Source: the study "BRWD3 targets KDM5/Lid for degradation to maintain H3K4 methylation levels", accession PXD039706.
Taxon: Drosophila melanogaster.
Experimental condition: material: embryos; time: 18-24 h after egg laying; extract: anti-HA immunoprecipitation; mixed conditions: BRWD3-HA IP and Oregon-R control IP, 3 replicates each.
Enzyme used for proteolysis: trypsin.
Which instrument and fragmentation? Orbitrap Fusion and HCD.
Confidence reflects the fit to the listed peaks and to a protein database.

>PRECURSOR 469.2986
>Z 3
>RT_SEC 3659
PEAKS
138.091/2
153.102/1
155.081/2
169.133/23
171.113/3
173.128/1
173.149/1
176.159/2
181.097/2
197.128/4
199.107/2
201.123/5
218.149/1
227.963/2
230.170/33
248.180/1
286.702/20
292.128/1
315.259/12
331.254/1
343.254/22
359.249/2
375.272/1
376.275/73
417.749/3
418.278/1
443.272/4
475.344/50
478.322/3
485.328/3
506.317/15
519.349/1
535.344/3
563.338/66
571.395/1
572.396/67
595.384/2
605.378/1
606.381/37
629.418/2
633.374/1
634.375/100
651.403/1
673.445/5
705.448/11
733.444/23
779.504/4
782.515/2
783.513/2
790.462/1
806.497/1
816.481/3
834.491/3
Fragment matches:
| m/z | ion |
|---|---|
| 634.375 | b4 |
| 376.275 | y1 |
| 572.396 | y3 |
| 563.338 | b3 |
| 475.344 | y2 |
| 606.381 | a4 |
| 230.170 | intact tag |
| 733.444 | b5 |
| 169.133 | PV-28 internal |
| 343.254 | b1 |
| 286.702 | y3^2+ |
| 506.317 | b2 |
| 315.259 | a1 |
| 705.448 | a5 |
| 673.445 | y4 |
| 201.123 | VT internal |
| 197.128 | PV internal |
| 171.113 | AV internal |
| 816.481 | b6-18 |
| 478.322 | a2 |
| 834.491 | b6 |
| 535.344 | a3 |
| 199.107 | TP internal |
| 359.249 | y1-17 |
| 181.097 | TP-18 internal |
| 173.128 | VT-28 internal |
| 292.128 | YGA internal |
| 806.497 | a6 |
Top hit: [+229.1629]-LYGAVTPVK[+229.1629] [99%]
Modified residues: a TMT 6/10/11-plex tag on the N-terminus and a TMT 6/10/11-plex tag on K9; Chemical formula: C61[13C]8H114N12[15N]2O16; Calculated mass: 1404.8746 Da; Mass error: -0.5 ppm; Matched intensity: 93%; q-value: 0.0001; From protein: 26-29kD-proteinase (CtsK1, Q9V3U6); Protein positions: 338-346; Neutral mass: 1404.874 Da